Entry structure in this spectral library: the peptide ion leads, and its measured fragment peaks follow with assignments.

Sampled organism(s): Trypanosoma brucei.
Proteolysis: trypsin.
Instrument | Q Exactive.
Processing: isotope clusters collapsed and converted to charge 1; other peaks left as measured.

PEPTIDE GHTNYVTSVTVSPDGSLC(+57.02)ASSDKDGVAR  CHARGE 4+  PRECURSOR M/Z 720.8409
1439.81(100)
560.28(35)
136.08(24) Imm-Y
659.35(22)
822.41(14)
159.09(14)
1721.76(11) y17
129.10(10)
175.12(10) y1
817.87(9) y16++
1006.49(8)
130.07(8)
283.14(7) y8+++
654.77(6)
711.85(6)
402.24(6) y4
503.26(6) y10++
246.16(5) y2
862.42(5) y25+++
930.45(5)
120.08(5)
147.11(4)
110.07(4) Imm-H
1537.69(4) y15
573.24(4) b5
880.44(4)
1528.70(3)
101.07(3)
186.09(3)
517.27(3) y5
531.49(3)
672.31(3) b6
545.59(3) y16+++
1165.52(3) y11
531.59(3)
273.12(2)
1094.52(2)
173.13(2)
244.17(2)
242.15(2)
773.36(2) b7
1042.51(2) b10-H2O
782.47(2)
130.09(2)
683.32(2) y13++
1008.48(2)
460.28(2)
639.45(2)
645.37(2) y6
235.14(1)
961.45(1) y19++
934.45(1) y9
138.05(1)
311.14(1)
860.40(1) b8
157.11(1) y1-H2O
844.43(1)
276.16(1)
829.38(1)
195.09(1) b2
747.40(1)
881.46(1)
929.45(1)
201.12(1)
Estimated probability: 99%

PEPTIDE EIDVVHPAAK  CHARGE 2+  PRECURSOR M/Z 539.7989
386.24(100) y4
215.14(87) a2
129.10(84) y1-H2O
1076.49(75)
446.27(65)
836.46(64) y8
136.08(49)
110.07(48) Imm-H
147.11(41) y1
235.14(40)
197.13(38)
622.37(38) y6
218.15(36) y2
130.09(32) y1-NH3
175.12(32)
523.30(30) y5
340.15(28) b3-H2O
225.12(22) b2-H2O
505.29(22)
186.09(21)
129.07(19)
187.11(18)
719.36(16)
451.23(16) internal-DVVH
102.06(16) a1
225.10(15)
737.43(14)
708.40(12)
411.22(12)
859.35(11)
120.08(11)
240.13(11) internal-PAA
157.13(10)
288.15(10)
439.22(10) b4-H2O
235.12(10) internal-HP
169.06(10)
476.24(10)
1145.50(9)
169.10(9) internal-PA
201.12(9) y2-NH3
333.19(9)
258.15(9)
743.34(9)
344.67(8)
721.43(8) y7
604.33(8)
171.11(8)
185.17(7)
263.14(7)
289.19(7) y3
545.34(7)
244.13(7)
226.12(7)
200.14(7) y2-H2O
675.34(6) b6-H2O
243.13(6) b2
101.07(6)
1060.58(6)
1058.49(6)
143.12(5)
141.07(5)
237.14(5) internal-VH
458.23(5)
Estimated probability: 99%

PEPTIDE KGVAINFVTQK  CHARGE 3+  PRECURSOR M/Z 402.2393
356.23(100) b4
120.08(100) Imm-F
376.22(100) y3
469.31(49) b5
129.10(39) y1-H2O
475.29(39) y4
230.11(32) internal-TQ
583.36(31) b6
147.11(31) y1
173.13(29) internal-VT-CO
622.36(25) y5
258.14(22) y2-NH3
566.33(19) b6-NH3
805.38(18)
784.47(17)
257.16(15) y2-H2O
603.35(15)
730.43(15) b7
441.32(12) a5
119.08(12)
130.09(11) y1-NH3
157.13(11) internal-AI-CO
275.17(11) y2
617.36(11)
285.19(10) b3
228.13(10) internal-IN
116.07(9)
736.40(9) y6
688.40(9)
457.27(9) y4-H2O
219.15(8) internal-FV-CO
217.10(8)
161.09(8)
195.08(8)
645.39(8)
234.12(8)
201.12(8) internal-VT
713.40(7) b7-NH3
323.17(7)
602.35(7)
453.24(6)
185.13(6) internal-AI
375.24(6)
185.16(6)
245.09(6)
328.23(6) a4
316.17(6)
240.13(6)
101.07(6) Imm-Q
221.16(6)
143.08(5)
339.20(5) b4-NH3
157.10(5) internal-GV
452.73(5)
330.18(5)
247.14(5) internal-FV
175.12(5)
488.32(4)
187.14(4)
311.17(4)
719.37(4) y6-NH3
315.17(4)
189.09(4)
155.12(4)
Estimated probability: 99%